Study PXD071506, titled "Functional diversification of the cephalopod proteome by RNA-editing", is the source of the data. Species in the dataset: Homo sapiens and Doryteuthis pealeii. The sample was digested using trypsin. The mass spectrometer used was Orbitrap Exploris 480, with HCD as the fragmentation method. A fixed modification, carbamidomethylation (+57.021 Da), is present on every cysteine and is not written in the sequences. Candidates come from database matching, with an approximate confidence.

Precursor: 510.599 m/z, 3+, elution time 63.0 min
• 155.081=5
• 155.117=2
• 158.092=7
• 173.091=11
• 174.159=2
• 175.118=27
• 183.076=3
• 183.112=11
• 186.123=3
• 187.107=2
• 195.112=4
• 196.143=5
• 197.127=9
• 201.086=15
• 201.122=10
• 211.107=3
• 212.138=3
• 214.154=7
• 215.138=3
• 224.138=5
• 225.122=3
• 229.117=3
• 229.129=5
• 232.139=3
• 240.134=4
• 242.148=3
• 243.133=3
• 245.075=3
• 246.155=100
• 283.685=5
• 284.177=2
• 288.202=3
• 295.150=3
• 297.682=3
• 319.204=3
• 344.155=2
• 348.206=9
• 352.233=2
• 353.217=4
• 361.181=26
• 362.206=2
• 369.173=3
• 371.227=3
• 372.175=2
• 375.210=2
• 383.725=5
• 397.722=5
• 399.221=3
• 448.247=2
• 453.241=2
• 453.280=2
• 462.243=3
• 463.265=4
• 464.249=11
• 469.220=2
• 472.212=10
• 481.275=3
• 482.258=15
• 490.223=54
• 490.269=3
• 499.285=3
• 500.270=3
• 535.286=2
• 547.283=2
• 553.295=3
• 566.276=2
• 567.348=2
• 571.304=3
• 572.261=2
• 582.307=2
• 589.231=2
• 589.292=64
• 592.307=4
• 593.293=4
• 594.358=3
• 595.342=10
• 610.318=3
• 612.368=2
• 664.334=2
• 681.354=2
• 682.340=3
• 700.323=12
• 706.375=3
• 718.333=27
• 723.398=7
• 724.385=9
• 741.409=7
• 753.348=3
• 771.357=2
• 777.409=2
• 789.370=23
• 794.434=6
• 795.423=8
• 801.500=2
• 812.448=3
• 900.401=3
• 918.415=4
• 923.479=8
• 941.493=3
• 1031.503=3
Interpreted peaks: y1 +R = 175.12, y2 +A = 246.16, y3 +D = 361.18, y4 +E = 490.22, y5 +V = 589.29, y5++ = 295.15, y6 +E = 718.33, y7 +A = 789.37, y8 +E = 918.42, y9 +L = 1031.50, b2 +QL = 242.15, b4 +KE = 499.29, b5 +L = 612.37, b6 +E = 741.41, b7 +A = 812.45, b8 +E = 941.49, y1-NH3 = 158.09, y2-NH3 = 229.13, y3-NH3 = 344.16, y4-H2O = 472.21, y5-NH3 = 572.26, y6-H2O = 700.32, y7-H2O = 771.36, y8-H2O = 900.40, b2-H2O = 224.14, b2-NH3 = 225.12, b3-H2O = 352.23, b3-NH3 = 353.22, b4-H2O = 481.28, b4-NH3 = 482.26, b5-H2O = 594.36, b5-NH3 = 595.34, b5-H2O++ = 297.68, b6-H2O = 723.40, b6-NH3 = 724.39, b6-H2O++ = 362.21, b7-H2O = 794.43, b7-NH3 = 795.42, b7-H2O++ = 397.72, b8-H2O = 923.48, b8-H2O++ = 462.24, a2 = 214.15, EA-CO internal = 173.09, EA-H2O internal = 183.08, EA internal = 201.09, EV-CO internal = 201.12, EV-H2O internal = 211.11, EL-CO internal = 215.14, EV internal = 229.12, EL internal = 243.13, ED internal = 245.08, LKE internal = 371.23, ELE internal = 372.18, KELE internal = 500.27
Candidates, best first:
- QLKELEAEVEDAR: 0.99
Share of listed intensity explained: 78%
Bond coverage: 10 of 12
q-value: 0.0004
Protein match: Non-muscle myosin II heavy chain (Q8SWQ7)
Measured neutral mass: 1528.775 Da
Order not fixed by the main ion series: Q1-L2, K3-E4